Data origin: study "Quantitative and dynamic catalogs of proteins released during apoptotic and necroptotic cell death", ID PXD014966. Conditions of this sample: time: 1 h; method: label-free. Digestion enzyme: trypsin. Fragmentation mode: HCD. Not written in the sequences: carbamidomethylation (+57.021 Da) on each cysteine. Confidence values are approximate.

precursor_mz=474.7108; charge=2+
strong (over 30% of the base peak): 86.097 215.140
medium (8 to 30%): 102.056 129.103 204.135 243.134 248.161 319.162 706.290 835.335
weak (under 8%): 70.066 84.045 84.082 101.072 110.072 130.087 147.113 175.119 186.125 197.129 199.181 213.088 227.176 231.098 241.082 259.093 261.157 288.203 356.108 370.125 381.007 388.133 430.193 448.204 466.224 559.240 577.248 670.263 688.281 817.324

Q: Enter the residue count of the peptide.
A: 8 residues.

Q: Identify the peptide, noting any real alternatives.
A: LEEEEDGK
Certainty: 99%
Next best: none in contention

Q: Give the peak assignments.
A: 147.113 = y1, 204.135 = y2, 319.162 = y3, 448.204 = y4, 577.248 = y5, 706.290 = y6, 835.335 = y7, 243.134 = b2, 129.103 = y1-H2O, 130.087 = y1-NH3, 186.125 = y2-H2O, 430.193 = y4-H2O, 559.240 = y5-H2O, 688.281 = y6-H2O, 817.324 = y7-H2O, 215.140 = a2, 231.098 = internal EE-CO, 241.082 = internal EE-H2O, 259.093 = internal EE, 84.045 = imm. E-H2O, 84.082 = imm. K-NH3, 86.097 = imm. L/I, 102.056 = imm. E

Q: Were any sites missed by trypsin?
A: None were missed.

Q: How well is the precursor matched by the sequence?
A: The calculated value is m/z 474.7115, and the resulting error is -1.4 ppm.

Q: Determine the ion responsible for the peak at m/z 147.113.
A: m/z 147.113, ion y1, the last residue (K), charge 1+.

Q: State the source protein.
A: DNA topoisomerase 1 (TOP1, P11387), residues 165 to 172.